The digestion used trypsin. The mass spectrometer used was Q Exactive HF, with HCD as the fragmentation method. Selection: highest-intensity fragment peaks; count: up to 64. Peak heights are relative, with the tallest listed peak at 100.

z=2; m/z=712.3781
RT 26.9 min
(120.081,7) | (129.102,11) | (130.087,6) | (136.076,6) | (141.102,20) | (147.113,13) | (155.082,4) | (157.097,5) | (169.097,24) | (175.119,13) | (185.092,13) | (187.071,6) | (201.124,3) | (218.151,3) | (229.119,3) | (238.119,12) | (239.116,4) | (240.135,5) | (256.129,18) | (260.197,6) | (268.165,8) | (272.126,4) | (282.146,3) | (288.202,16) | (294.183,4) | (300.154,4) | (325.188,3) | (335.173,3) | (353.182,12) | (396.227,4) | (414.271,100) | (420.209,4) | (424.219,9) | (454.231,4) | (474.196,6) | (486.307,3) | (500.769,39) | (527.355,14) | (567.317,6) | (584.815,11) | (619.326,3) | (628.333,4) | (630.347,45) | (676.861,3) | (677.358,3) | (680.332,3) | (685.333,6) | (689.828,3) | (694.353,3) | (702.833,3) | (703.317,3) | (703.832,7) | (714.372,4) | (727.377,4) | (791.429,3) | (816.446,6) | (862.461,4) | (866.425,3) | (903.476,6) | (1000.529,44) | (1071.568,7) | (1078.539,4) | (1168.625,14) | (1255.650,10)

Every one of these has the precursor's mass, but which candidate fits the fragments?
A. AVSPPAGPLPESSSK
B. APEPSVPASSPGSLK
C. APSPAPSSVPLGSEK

The peptide is APSPAPSSVPLGSEK (C).

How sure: confident, 99%
Ions assigned: 129.102 (y1-H2O) | 130.087 (y1-NH3) | 141.102 (a2) | 147.113 (y1) | 157.097 (int. PS-CO) | 169.097 (b2) | 185.092 (int. PS) | 238.119 (b3-H2O) | 256.129 (b3) | 268.165 (int. PLG) | 272.126 (int. PSS) | 282.146 (int. PSP) | 325.188 (a4) | 335.173 (b4-H2O) | 353.182 (b4) | 396.227 (a5) | 420.209 (y4) | 424.219 (b5) | 500.769 (y10++) | 584.815 (y12++) | 619.326 (y13-H2O++) | 628.333 (y13++) | 630.347 (y6) | 676.861 (y14++) | 677.358 (y14++ 13C) | 816.446 (y8) | 903.476 (y9) | 1000.529 (y10) | 1071.568 (y11) | 1168.625 (y12) | 1255.650 (y13)